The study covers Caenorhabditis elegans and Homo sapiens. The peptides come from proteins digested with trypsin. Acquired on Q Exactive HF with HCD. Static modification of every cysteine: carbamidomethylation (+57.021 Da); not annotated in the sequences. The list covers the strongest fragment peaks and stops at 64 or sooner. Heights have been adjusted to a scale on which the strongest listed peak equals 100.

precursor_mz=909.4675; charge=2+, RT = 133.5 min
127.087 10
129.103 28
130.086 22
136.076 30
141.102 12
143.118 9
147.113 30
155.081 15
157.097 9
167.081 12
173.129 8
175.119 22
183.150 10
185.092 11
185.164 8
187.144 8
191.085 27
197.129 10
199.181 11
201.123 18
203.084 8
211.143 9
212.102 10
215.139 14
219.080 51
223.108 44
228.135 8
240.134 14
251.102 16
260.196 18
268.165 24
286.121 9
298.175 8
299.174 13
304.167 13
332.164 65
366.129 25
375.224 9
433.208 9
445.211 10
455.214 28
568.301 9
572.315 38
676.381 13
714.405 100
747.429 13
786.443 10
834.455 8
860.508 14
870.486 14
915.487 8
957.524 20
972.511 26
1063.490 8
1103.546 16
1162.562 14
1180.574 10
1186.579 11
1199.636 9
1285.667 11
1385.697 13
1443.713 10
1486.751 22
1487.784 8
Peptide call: M[Oxidation]AITGEELSGVPLEDLK (99%)
Modified residues: oxidation on M1
Elemental formula: C78H132N18O29S
Calculated monoisotopic mass: 1816.9128 Da
Precursor error: +4.2 ppm
Matched intensity: 48%
Bond coverage: 10 of 16
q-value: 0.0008
Source protein: AMP deaminase (ampd-1, A0A2C9C377)
Residues: 299-315
Identified fragments: y6 = 714.405, b3 = 332.164, b2 = 219.080, y1 = 147.113, internal PLED = 455.214, y1-18 = 129.103, a2 = 191.085, b3-64 = 268.165, y14 = 1486.751, y1-17 = 130.086, y9 = 957.524, y2 = 260.196, b2-64 = 155.081, y8 = 870.486, y13 = 1385.697, a3 = 304.167, b14 = 1443.713, y11 = 1199.636, internal PLEDL = 568.301, b4 = 433.208, y3 = 375.224